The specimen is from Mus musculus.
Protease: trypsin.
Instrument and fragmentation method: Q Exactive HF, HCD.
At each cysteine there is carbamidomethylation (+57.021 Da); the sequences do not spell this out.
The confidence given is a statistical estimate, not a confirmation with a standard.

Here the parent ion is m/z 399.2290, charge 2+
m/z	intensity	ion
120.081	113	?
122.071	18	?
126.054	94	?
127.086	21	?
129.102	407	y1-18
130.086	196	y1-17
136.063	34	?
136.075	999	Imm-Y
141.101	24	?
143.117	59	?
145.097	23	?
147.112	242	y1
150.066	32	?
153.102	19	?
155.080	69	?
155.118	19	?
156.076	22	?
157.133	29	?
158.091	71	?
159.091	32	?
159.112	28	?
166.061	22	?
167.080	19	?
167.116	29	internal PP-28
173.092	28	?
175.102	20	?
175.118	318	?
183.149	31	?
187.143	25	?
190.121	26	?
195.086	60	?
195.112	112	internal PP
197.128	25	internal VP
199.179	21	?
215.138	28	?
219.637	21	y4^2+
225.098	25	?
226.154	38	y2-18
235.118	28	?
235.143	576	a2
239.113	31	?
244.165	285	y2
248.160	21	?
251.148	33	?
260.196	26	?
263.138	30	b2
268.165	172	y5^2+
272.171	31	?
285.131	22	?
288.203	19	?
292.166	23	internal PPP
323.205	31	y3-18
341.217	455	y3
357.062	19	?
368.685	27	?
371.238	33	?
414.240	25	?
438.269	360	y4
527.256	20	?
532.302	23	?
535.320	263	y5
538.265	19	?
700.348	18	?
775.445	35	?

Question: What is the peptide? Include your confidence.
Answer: YVPPPPK [0.95]

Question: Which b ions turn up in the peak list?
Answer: b2.